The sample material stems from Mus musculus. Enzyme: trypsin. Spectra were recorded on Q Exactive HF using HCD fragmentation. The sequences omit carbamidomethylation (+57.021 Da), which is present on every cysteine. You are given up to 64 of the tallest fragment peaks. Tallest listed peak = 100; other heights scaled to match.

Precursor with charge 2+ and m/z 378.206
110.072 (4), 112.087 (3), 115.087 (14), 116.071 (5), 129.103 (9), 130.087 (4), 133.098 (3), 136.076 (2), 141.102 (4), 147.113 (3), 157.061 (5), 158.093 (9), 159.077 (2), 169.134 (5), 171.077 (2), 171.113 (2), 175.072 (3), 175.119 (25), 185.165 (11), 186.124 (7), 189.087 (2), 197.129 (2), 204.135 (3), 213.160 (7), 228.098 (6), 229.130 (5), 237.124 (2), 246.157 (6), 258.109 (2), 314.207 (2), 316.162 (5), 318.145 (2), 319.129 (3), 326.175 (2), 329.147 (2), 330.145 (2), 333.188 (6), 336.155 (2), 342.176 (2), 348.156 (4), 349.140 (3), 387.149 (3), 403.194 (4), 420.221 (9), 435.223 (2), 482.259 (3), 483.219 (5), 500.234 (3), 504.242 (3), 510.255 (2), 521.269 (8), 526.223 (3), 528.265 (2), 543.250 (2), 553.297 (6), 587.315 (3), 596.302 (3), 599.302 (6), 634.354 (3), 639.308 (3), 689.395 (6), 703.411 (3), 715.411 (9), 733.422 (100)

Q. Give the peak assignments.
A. y1 +R at 175.119; y2 +A at 246.157; y3 +S at 333.188; b2 +VP at 197.129; b3 +E at 326.175; b5 +PS at 510.255; y1-NH3 at 158.093; y2-NH3 at 229.130; y3-NH3 at 316.162; y6-NH3 at 639.308; a2 at 169.134; a5 at 482.259; immonium R-NH3 at 112.087

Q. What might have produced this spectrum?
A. VPEPSAR [probable, 95%]